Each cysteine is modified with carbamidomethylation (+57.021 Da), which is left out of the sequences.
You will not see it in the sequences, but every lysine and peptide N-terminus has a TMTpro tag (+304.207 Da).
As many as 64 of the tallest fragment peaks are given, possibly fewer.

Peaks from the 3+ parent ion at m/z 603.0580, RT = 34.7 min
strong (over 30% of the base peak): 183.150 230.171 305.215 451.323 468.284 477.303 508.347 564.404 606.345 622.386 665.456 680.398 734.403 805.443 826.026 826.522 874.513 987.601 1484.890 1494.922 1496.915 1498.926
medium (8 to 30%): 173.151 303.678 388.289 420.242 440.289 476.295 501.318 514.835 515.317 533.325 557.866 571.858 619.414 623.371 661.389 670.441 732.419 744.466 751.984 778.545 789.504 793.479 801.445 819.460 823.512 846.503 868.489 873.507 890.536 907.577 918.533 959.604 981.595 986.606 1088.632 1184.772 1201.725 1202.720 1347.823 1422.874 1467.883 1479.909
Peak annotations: {"451.323": "y1 +K", "564.404": "y2 +L", "665.456": "y3 +T", "778.545": "y4 +I", "907.577": "y5 +E", "670.441": "y6 2+ +K", "468.284": "b1 +Y", "515.317": "b3 2+ +KE", "571.858": "b4 2+ +I", "622.386": "b5 2+ +T", "890.536": "y5-NH3", "440.289": "a1", "305.215": "intact tag"}
Assignment: YKEITLK
Confidence in the match: 0.99
Competing matches: nothing close
Modifications: only the fixed ones
Error: +4.7 ppm
Matched intensity: 24%
Bonds covered: 6 of 6
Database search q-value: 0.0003
From protein: Phospholipid-transporting ATPase IA (Atp8a1, P70704)
Position in protein: 588-594
Order not shown by the fragments: none

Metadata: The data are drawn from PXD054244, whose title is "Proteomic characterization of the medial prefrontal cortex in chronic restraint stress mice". Sampled organism(s): Mus musculus. Conditions of this sample: material: medial prefrontal cortex. Digestion protease: trypsin. Acquisition instrument: Orbitrap Fusion Lumos.